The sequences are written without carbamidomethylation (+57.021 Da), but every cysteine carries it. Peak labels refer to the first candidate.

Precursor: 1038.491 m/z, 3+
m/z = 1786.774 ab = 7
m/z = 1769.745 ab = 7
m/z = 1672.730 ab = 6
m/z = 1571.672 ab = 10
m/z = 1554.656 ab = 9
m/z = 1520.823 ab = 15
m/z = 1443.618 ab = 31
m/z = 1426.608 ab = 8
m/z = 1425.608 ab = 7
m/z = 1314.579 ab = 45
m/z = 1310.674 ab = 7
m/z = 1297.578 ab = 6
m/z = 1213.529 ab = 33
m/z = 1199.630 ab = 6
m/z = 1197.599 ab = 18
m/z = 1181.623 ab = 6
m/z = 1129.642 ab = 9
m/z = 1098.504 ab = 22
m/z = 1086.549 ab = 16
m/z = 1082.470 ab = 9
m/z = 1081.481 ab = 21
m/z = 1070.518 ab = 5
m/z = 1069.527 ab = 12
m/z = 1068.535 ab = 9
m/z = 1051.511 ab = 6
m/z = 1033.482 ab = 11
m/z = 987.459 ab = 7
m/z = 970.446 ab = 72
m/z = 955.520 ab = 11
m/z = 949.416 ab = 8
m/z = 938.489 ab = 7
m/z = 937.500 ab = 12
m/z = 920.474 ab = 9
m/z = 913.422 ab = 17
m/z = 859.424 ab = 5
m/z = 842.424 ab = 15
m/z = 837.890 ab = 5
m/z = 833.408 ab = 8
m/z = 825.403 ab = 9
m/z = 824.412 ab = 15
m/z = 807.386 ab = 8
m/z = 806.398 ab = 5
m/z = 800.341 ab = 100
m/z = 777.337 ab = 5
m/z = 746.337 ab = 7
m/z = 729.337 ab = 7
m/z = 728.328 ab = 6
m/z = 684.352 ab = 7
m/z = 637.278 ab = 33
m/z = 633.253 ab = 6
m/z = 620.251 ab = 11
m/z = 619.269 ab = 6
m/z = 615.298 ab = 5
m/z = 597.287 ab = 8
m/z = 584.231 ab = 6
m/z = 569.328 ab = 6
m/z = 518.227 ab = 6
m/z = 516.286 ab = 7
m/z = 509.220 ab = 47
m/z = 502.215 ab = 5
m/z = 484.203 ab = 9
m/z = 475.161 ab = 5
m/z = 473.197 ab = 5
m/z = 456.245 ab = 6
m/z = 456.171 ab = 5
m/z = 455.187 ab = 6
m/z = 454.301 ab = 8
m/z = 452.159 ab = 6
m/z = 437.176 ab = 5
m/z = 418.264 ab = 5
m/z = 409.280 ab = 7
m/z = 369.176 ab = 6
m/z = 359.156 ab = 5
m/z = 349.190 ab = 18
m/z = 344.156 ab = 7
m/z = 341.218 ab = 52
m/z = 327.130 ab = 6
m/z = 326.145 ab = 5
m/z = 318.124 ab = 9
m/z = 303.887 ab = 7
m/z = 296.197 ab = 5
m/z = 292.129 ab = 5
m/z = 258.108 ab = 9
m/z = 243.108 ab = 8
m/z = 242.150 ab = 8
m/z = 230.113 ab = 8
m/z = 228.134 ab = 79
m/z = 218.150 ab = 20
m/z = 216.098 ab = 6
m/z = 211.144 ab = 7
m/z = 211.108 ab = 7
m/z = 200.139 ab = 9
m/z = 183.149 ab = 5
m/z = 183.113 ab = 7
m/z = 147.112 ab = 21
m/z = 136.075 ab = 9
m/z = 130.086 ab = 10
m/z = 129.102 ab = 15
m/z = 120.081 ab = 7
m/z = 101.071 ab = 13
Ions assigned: y1 +K 147.112 | y2 +A 218.150 | y3 +M 349.190 | y4 +C 509.220 | y5 +Q 637.278 | y6 +Y 800.341 | y7 +I 913.422 | y8 +G 970.446 | y9 +Q 1098.504 | y10 +D 1213.529 | y11 +T 1314.579 | y12 +E 1443.618 | y13 +Q 1571.672 | y14 +T 1672.730 | y15 +N 1786.774 | b2 +LN 228.134 | b3 +L 341.218 | b4 +L 454.301 | b5 +D 569.328 | b6 +D 684.352 | b8 +GT 842.424 | b10 +LM 1086.549 | b11 +I 1199.630 | y1-H2O 129.102 | y1-NH3 130.086 | y5-NH3 620.251 | y9-NH3 1081.481 | y12-H2O 1425.608 | y13-NH3 1554.656 | y13-H2O^2 777.337 | y15-NH3 1769.745 | b2-NH3 211.108 | b8-H2O 824.412 | b8-NH3 825.403 | b9-H2O 937.500 | b9-NH3 938.489 | b10-H2O 1068.535 | b10-NH3 1069.527 | b11-H2O 1181.623 | b12-NH3 1310.674 | a2 200.139 | internal NT 216.098 | internal TQ 230.113 | internal IQ 242.150 | internal QN 243.108 | internal QE 258.108 | internal YQ 292.129 | internal QNT-H2O 326.145 | internal QNT 344.156 | internal TQE 359.156 | internal YQC 452.159 | internal NLLD 456.245 | internal NTQE 473.197 | immonium Q 101.071 | immonium Y 136.075 | y12-H2O M+1 1426.608
Top hit: LNLLDDGTLMIQNTQETDQGIYQCMAK
Probability correct: 99%
Modifications: only the fixed ones
Chemical formula: C130H213N35O47S3
Bonds covered: 23 of 26
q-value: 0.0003
Taxon: Homo sapiens
Order not shown by the fragments: L1-N2, G7-T8, L9-M10

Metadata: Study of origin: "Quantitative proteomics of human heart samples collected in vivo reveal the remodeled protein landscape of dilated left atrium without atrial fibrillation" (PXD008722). The sample originates from Homo sapiens. Sample details: material: right atrium biopsy; clinical group: mitral valve regurgitation; fraction: 8. The digesting enzyme was trypsin. Instrument: Q Exactive (fragmentation by HCD).